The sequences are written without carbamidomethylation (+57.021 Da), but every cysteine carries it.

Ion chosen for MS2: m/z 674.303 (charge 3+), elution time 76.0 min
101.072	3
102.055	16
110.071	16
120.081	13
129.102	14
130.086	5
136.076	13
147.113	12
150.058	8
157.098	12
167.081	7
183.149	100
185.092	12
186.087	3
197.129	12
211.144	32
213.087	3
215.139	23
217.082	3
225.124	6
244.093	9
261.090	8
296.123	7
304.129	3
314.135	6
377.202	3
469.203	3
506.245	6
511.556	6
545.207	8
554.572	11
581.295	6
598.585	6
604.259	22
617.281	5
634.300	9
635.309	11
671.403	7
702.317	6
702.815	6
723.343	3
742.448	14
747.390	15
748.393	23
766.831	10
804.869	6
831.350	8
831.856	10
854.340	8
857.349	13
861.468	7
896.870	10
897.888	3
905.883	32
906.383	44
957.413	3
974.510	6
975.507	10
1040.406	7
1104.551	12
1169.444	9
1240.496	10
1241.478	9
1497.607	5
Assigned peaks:
* 102.06 = E immonium
* 110.07 = H immonium
* 150.06 = y1
* 183.15 = a2
* 211.14 = b2
* 261.09 = y2-H2O
* 296.12 = int PSE-H2O
* 314.14 = int PSE
* 545.21 = y4
* 581.30 = b6
* 604.26 = y17^3+
* 854.34 = y7
* 857.35 = y16^2+
* 896.87 = y17-H2O^2+
* 905.88 = y17^2+
* 906.38 = y17^2+ iso1
* 1040.41 = y9
* 1169.44 = y10
* 1240.50 = y11
* 1497.61 = y14
Match: PLPSEGSLAEADHTAHEEM, almost certain, 99%
Formula: C84H129N23O33S; Intensity explained: 50%; Bond coverage: 10 of 18; Taxon: Homo sapiens; Order not shown by the fragments: P1-L2, S4-E5, S7-L8, A11-D12, H13-A15, H16-E18

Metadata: organism=Homo sapiens. Fragmented by HCD.